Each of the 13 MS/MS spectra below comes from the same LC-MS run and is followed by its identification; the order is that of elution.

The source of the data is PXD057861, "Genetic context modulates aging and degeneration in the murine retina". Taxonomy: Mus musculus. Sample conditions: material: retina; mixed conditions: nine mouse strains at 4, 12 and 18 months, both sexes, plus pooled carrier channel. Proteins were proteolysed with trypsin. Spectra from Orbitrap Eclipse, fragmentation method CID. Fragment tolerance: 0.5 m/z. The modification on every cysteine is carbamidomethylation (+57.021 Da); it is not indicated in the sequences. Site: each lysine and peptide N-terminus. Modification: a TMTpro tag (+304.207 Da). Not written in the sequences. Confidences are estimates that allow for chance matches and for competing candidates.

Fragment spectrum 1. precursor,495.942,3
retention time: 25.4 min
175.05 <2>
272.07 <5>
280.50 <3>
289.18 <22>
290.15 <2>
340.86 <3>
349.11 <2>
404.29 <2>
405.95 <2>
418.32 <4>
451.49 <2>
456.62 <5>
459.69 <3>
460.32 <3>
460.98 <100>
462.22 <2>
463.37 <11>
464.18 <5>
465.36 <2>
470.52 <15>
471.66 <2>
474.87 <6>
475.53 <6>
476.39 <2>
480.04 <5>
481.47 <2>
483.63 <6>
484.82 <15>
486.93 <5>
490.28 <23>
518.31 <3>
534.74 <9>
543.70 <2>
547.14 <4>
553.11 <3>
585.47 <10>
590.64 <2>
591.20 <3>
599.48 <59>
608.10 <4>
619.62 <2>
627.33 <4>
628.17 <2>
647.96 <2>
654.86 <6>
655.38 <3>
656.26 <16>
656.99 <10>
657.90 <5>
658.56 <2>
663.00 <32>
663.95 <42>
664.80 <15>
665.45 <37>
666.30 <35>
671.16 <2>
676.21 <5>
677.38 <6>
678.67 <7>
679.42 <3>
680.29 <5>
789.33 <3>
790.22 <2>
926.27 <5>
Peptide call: VRHLEEENR (prob. 99%)
PTMs: only the fixed ones
Formula: C56[13C]7H105N19[15N]2O20
Marked peaks: y2 289.18, b1 404.29, b4++ 405.95, y3 418.32, b5++ 470.52, precursor-H2O+++ 490.28, b6++ 534.74, y4 547.14, b7++ 599.48, b8++ 656.26, y5 676.21, b3-H2O 679.42, y6 789.33

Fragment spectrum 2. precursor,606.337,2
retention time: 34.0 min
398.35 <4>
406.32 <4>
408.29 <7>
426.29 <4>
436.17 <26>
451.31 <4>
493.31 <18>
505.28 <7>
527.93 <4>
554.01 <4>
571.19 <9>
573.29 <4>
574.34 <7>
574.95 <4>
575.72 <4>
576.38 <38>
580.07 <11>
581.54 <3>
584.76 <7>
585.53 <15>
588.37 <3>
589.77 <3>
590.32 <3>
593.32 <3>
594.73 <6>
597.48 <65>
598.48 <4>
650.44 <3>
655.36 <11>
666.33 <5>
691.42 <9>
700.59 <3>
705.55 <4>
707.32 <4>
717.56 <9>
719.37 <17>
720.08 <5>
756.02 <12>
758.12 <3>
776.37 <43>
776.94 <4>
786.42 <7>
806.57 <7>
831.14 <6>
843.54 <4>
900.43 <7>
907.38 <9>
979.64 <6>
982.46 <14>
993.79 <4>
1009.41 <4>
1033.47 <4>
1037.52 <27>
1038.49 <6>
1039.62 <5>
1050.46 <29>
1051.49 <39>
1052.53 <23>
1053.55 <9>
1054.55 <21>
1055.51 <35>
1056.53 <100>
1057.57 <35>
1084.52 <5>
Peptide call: MGPPVGGHR (prob. 99%)
PTMs: only the fixed ones
Formula: C46[13C]7H87N15[15N]2O13S
Marked peaks: a1 408.29, y4 426.29, b1 436.17, b2 493.31, b3 590.32, precursor-H2O++ 597.48, y7 719.37, y8 776.37, b5 786.42, b6 843.54, b7 900.43, b8 1037.52, b8 isotope 1038.49

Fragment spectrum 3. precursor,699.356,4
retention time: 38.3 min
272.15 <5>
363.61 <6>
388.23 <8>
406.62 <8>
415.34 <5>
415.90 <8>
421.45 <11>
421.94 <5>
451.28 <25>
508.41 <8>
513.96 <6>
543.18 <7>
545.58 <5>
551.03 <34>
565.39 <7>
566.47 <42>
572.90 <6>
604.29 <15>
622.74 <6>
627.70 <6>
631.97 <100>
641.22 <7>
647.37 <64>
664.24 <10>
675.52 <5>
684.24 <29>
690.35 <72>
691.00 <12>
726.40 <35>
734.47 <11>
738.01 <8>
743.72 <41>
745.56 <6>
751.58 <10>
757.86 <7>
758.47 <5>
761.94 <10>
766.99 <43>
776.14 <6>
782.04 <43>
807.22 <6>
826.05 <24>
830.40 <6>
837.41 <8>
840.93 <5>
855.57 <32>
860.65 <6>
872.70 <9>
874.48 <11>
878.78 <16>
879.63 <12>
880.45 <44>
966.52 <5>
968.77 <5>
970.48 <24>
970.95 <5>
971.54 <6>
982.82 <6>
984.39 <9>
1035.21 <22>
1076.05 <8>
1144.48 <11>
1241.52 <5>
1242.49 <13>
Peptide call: THTGEKPYQCEECDK (prob. 99%)
PTMs: only the fixed ones
Formula: C100[13C]21H191N25[15N]6O39S2
Marked peaks: b2++ 272.15, b5++ 415.90, y1 451.28, b2 543.18, b9+++ 551.03, y2 566.47, y6++ 572.90, b6++ 631.97, b11+++ 647.37, b12+++ 690.35, y3 726.40, b13+++ 743.72, y13+++ 751.58, y9-H2O++ 757.86, b8++ 761.94, y9++ 766.99, b14+++ 782.04, b9++ 826.05, b5 830.40, y4-H2O 837.41, y4 855.57, y5-H2O 966.52, b11++ 970.48, y5 984.39, b12++ 1035.21, y12++ 1076.05, y6 1144.48

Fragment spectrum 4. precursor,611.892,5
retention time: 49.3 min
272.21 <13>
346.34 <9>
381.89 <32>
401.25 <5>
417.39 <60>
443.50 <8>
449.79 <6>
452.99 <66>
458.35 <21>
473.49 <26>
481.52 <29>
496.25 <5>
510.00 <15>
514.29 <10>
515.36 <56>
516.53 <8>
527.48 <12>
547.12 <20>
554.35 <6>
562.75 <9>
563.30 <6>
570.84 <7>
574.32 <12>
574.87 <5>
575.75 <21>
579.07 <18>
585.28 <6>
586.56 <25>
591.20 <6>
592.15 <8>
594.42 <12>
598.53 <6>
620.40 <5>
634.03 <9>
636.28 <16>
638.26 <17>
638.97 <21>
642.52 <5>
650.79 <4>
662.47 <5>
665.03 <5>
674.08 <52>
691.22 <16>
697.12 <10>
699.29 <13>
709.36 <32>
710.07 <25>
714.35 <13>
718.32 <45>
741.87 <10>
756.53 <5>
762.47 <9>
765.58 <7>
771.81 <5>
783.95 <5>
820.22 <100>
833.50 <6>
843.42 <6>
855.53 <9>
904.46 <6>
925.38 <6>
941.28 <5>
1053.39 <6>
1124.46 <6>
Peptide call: DEAAAAAGGEGAAAPGEQAGGAGAEGAAGGEPR (prob. 99%)
PTMs: only the fixed ones
Formula: C117[13C]7H196N38[15N]2O50
Marked peaks: y2 272.21, b5++ 381.89, y3 401.25, b6++ 417.39, b7++ 452.99, y4 458.35, b8++ 481.52, b9++ 510.00, y5 515.36, y5 isotope 516.53, y14++ 579.07, y6 586.56, b3 620.40, b13++ 674.08, b4 691.22, b14++ 709.36, y8 714.35, b5 762.47, y19++ 820.22, b6 833.50, y9 843.42, y20++ 855.53, b7 904.46

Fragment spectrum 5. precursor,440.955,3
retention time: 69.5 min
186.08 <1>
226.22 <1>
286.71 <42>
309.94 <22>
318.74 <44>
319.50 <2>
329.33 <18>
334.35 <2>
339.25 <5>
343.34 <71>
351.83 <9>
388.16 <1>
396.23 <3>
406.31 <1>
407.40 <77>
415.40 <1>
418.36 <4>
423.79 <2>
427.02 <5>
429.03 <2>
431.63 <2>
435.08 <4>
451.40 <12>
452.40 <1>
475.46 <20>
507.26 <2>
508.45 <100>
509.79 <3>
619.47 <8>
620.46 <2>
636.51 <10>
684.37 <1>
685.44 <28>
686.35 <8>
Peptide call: LGPLQGK (prob. 99%)
PTMs: only the fixed ones
Formula: C48[13C]14H107N11[15N]4O15
Marked peaks: y3++ 318.74, b4-H2O++ 334.35, b4++ 343.34, b5++ 407.40, b1 418.36, y5++ 423.79, b6-H2O++ 427.02, precursor-H2O+++ 435.08, y1 451.40, y1 isotope 452.40, b2 475.46, y2 508.45, y3-NH3 619.47, y3-NH3 isotope 620.46, y3 636.51, b4 685.44, b4 isotope 686.35

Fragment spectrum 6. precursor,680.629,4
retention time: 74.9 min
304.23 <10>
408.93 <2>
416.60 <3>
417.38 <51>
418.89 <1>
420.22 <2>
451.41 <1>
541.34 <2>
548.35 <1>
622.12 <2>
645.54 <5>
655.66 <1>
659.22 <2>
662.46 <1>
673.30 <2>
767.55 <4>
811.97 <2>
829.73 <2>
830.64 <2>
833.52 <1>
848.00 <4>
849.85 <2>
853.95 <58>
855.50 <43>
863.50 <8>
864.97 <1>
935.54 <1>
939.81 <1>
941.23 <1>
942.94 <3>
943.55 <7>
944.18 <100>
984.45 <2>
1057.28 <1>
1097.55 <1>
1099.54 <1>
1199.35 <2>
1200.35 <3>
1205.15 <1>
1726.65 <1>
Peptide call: DFCEQLLEKDPEKR (prob. 90%)
PTMs: only the fixed ones
Formula: C101[13C]21H198N24[15N]6O36S
Marked peaks: y2++ 304.23, y4++ 417.38, b1 420.22, y13+++ 767.55, b10++ 944.18, b5 984.45, b6 1097.55

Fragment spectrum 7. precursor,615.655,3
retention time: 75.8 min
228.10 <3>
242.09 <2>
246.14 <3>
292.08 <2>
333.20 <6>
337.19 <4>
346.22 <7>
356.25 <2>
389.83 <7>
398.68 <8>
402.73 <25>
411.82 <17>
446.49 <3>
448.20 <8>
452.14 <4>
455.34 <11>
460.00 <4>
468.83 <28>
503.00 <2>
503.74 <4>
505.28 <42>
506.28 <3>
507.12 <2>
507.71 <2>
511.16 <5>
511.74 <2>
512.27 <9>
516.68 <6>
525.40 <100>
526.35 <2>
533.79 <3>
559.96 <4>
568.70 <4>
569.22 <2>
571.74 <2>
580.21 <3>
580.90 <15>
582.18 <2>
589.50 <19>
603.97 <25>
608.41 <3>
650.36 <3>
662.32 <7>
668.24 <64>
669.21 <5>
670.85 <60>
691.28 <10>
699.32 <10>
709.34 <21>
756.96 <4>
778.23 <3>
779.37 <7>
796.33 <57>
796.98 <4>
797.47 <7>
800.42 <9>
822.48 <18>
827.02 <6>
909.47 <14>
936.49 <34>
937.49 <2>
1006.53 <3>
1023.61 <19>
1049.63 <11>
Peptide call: AMTTLNIQYGDSAR (prob. 99%)
PTMs: only the fixed ones
Formula: C72[13C]7H130N20[15N]2O26S
Marked peaks: y2-H2O 228.10, y2 246.14, y3 333.20, y7++ 398.68, b5++ 411.82, y4 448.20, y8++ 455.34, b6++ 468.83, y5 505.28, y5 isotope 506.28, y9++ 512.27, b7++ 525.40, y10++ 568.70, b8++ 589.50, b3 608.41, y6-H2O 650.36, y6 668.24, y6 isotope 669.21, b9++ 670.85, b4-H2O 691.28, b10++ 699.32, b4 709.34, b11++ 756.96, y7-NH3 779.37, y7 796.33, b12++ 800.42, b5 822.48, y8 909.47, b6 936.49, b6 isotope 937.49, y9 1023.61, b7 1049.63

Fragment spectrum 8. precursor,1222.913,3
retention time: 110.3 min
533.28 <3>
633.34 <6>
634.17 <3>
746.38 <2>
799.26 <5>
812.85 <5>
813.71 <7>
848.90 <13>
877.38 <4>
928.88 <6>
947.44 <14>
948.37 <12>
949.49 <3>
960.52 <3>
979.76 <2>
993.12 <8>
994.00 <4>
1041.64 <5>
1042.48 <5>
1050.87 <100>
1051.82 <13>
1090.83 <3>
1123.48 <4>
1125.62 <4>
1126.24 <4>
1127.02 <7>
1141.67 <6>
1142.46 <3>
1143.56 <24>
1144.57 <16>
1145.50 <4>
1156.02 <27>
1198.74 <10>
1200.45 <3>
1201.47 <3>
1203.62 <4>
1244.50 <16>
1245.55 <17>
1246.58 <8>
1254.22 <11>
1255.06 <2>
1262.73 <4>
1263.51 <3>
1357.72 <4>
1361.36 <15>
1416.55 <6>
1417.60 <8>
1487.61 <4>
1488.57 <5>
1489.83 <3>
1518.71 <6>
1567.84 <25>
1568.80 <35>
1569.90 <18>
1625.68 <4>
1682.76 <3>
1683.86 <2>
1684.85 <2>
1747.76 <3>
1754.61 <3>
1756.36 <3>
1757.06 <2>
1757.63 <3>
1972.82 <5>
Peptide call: AAADLMTYCDAHACEDPLITPVPTSENPFR (prob. 99%)
PTMs: only the fixed ones
Formula: C152[13C]7H245N39[15N]2O52S3
Marked peaks: y4 533.28, b4 633.34, b4 isotope 634.17, b5 746.38, b12++ 812.85, b6 877.38, y8 947.44, b7-H2O 960.52, b15++ 993.12, b16++ or y27+++ 1050.87, b8-H2O 1123.48, y10-H2O 1125.62, y20++ 1126.24, b8 1141.67, y10 1143.56, y10 isotope 1144.57, y11 1244.50, b20++ 1262.73, y12 1357.72, b10 1416.55, b11 1487.61, y14 1567.84, y15 1682.76, y15 isotope 1683.86

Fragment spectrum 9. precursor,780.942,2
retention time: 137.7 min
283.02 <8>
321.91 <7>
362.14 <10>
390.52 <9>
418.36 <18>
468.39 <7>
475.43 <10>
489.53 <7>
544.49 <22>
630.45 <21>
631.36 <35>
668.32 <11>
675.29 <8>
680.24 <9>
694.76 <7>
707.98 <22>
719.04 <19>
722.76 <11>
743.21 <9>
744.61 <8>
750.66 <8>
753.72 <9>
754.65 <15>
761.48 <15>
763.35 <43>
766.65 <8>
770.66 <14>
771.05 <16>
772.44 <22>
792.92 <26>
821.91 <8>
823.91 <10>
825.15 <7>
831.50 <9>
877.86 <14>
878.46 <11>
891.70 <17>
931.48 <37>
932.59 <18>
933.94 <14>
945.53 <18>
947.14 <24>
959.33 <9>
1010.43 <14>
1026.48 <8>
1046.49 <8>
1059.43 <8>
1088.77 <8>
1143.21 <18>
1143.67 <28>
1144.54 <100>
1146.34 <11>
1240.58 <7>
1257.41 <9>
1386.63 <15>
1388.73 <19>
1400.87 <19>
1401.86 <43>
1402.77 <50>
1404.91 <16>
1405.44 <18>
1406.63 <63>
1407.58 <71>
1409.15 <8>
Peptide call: LPDIFSVYFR (prob. 90%)
PTMs: only the fixed ones
Formula: C70[13C]7H114N14[15N]2O18
Marked peaks: b1 418.36, y3-NH3 468.39, b3 630.45, y7 931.48, y7 isotope 932.59, y8 1046.49, y9 1143.67

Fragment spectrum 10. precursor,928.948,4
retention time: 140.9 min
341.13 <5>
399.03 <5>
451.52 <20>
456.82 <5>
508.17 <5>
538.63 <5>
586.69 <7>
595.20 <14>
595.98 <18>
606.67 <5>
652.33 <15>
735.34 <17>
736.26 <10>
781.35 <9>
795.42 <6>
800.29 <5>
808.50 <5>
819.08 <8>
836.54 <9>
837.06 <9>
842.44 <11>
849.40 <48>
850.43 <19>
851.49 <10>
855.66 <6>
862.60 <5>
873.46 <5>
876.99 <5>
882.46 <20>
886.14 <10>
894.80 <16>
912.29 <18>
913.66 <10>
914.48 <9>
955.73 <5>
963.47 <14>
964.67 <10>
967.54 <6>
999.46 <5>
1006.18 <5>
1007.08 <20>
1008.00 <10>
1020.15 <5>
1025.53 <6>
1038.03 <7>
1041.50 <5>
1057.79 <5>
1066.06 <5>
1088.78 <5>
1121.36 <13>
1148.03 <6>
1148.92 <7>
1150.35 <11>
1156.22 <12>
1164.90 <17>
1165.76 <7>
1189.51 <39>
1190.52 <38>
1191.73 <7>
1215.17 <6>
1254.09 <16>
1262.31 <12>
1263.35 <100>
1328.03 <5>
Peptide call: GMLENPNEPVSDLSYFDCIESVMENSK (prob. 99%)
PTMs: only the fixed ones
Formula: C147[13C]14H252N34[15N]4O55S3
Marked peaks: y5++ 456.82, b8++ 595.20, y3 652.33, b4 735.34, b4 isotope 736.26, y4 781.35, y11++ 808.50, b5 849.40, b5 isotope 850.43, b14++ 894.80, y5 912.29, y13++ 963.47, y14++ 1007.08, y16++ 1121.36, y17++ 1164.90, b8 1189.51

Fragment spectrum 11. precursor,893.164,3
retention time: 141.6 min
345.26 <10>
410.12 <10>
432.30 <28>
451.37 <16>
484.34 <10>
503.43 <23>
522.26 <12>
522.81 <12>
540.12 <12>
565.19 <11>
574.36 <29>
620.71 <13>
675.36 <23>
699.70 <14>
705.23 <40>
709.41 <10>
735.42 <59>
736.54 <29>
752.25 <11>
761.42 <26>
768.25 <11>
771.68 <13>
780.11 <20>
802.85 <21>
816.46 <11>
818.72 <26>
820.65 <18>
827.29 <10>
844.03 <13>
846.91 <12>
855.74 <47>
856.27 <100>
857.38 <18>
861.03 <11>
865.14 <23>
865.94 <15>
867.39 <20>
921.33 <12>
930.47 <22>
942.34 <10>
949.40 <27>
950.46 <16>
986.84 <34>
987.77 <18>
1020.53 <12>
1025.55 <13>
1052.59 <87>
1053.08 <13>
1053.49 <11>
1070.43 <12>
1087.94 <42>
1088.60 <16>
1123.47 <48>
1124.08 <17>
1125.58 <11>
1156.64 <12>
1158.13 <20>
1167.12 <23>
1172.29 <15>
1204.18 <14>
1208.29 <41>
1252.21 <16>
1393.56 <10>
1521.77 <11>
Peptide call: GTVLPVATIQNASTAMLMAASVAR (prob. 99%)
PTMs: only the fixed ones
Formula: C109[13C]7H202N30[15N]2O35S2
Marked peaks: y3 345.26, y4 432.30, y5 503.43, y6 574.36, b4 675.36, y7 705.23, b12++ 735.42, y15++ 761.42, b14-H2O++ 820.65, b15-H2O++ 856.27, b15++ 865.14, b16++ 930.47, y9 949.40, y9 isotope 950.46, b17++ 986.84, y10 1020.53, b8-H2O 1025.55, b18++ 1052.59, b19++ 1087.94, b20++ 1123.47, b9 1156.64, b21++ 1167.12, b23++ 1252.21, y14 1393.56, y15 1521.77

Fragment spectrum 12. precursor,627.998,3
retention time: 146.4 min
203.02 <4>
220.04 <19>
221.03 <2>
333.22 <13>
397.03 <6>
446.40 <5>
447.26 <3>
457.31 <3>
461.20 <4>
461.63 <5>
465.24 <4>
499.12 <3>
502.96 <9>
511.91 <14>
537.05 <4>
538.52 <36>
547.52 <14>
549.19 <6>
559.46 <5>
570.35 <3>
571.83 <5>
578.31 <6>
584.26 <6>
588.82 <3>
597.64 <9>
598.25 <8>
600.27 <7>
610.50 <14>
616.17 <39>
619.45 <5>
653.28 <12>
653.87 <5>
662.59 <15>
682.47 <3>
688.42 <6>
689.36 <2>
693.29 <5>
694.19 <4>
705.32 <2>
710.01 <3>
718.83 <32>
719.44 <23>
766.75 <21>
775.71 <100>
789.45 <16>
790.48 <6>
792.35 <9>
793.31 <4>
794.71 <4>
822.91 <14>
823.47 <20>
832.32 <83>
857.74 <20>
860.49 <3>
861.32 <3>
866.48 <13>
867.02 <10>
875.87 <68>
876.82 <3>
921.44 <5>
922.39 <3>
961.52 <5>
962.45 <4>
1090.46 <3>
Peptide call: SWDVETATELLLSN (prob. 90%)
PTMs: only the fixed ones
Formula: C77[13C]7H133N17[15N]2O29
Marked peaks: y2-NH3 203.02, y2 220.04, y3 333.22, y4 446.40, b6++ 511.91, b7-H2O++ 538.52, b7++ 547.52, y5 559.46, b2 578.31, b8++ 597.64, b9-H2O++ 653.28, b9++ 662.59, y6 688.42, y6 isotope 689.36, b3 693.29, b10++ 718.83, b11++ 775.71, y7 789.45, y7 isotope 790.48, b4 792.35, b4 isotope 793.31, b12-H2O++ 822.91, b12++ 832.32, y8 860.49, b13-H2O++ 866.48, b13++ 875.87, b5 921.44, b5 isotope 922.39, y9 961.52, y10 1090.46

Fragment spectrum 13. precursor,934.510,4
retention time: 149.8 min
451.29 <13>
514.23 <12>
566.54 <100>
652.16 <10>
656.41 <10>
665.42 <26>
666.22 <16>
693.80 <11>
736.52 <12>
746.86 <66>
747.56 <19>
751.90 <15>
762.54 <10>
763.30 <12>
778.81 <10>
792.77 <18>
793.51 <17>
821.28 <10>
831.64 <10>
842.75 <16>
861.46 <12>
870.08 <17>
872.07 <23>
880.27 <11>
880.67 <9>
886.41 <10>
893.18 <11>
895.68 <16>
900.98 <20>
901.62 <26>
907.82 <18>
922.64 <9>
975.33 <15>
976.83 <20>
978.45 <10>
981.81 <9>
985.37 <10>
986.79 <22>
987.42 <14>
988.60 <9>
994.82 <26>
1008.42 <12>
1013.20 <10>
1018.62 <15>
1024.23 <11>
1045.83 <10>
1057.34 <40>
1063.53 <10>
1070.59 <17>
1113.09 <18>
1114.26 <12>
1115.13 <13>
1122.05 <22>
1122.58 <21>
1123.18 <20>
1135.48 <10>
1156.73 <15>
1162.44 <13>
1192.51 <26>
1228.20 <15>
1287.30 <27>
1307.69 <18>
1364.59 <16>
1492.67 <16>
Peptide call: TLDQVSDVDNTPGLLVLQGLACLNTGAVDK (prob. 90%)
PTMs: only the fixed ones
Formula: C149[13C]14H274N38[15N]4O54S
Marked peaks: y1 451.29, y2 566.54, y3 665.42, y4 736.52, b11++ 746.86, b4 762.54, y5 793.51, b5 861.46, b16++ 986.79, b7 1063.53, y19++ 1122.58, b20++ 1192.51, y22++ 1287.30, b22++ 1307.69, b23++ 1364.59, b11 1492.67